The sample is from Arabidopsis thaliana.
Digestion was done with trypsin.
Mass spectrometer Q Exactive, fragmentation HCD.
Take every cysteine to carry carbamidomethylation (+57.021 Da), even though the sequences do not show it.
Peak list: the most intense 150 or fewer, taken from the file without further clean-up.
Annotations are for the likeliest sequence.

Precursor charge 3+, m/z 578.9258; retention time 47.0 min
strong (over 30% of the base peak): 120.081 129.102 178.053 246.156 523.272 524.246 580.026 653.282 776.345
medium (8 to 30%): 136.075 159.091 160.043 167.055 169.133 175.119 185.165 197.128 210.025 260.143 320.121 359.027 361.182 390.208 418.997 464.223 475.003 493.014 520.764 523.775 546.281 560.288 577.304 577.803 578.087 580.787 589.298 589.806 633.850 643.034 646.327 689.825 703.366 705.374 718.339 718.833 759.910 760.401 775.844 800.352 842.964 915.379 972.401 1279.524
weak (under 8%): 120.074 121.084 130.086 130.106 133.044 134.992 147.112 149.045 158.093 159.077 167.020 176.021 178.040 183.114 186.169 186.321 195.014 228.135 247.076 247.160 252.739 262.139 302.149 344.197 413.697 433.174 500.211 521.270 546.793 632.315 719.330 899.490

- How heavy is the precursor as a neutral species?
  1733.756 Da, i.e. (m/z − 1.00728) × 3.

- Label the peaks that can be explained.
  y1 (175.119), y2 (246.156), y3 (361.182), y4 (524.246), y5 (653.282), y6 (800.352), y7 (915.379), y8 (972.401), y10 (1279.524), b2 (260.143), y1-NH3 (158.093), internal-PVF (344.197), F immonium (120.081), C(cam) immonium (133.044), Y immonium (136.075), F immonium isotope (121.084), y2 isotope (247.160)

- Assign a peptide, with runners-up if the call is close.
  MKPVFCGN(deam)FEYDAR
Probability correct: 98%

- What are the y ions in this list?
  y1, y2, y3, y4, y5, y6, y7, y8 and y10.

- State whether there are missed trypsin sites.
  No site was missed.

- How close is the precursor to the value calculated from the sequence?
  theoretical_mz=578.9253; error=+0.8 ppm.